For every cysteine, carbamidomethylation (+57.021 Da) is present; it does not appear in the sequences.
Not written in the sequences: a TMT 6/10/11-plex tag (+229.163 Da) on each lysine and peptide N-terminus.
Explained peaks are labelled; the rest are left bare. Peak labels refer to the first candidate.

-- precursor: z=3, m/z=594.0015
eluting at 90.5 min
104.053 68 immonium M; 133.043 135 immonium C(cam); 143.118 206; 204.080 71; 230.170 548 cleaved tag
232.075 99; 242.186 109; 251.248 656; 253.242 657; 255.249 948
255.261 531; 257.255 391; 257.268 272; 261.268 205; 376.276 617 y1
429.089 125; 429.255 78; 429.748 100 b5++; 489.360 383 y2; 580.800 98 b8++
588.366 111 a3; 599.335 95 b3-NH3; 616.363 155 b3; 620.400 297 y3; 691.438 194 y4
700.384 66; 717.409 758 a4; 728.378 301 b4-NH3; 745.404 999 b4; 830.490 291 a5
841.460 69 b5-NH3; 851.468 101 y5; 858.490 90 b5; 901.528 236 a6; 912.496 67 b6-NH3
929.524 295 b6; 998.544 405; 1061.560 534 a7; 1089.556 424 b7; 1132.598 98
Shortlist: {"RTEEIACAMIK": "firm"}
PTMs: only the fixed ones; Calculated monoisotopic mass: 1778.9789 Da; Explained intensity: 59%; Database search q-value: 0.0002; Source protein: Alanine--tRNA ligase (AARS, A0A3Q2FR60); Position in protein: 500-510; Protein's organism: Cyprinodon variegatus

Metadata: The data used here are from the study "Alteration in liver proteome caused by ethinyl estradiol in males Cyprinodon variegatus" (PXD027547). Taxon: Cyprinodon variegatus. Sample details: run type: fraction series; material: liver; sex: male; TMT mix: 5 ethinyl estradiol 100 ng/L pools and 5 solvent control (DMSO) pools; time: 7 days exposure. Digestion enzyme: trypsin. Spectra from LTQ Orbitrap Elite.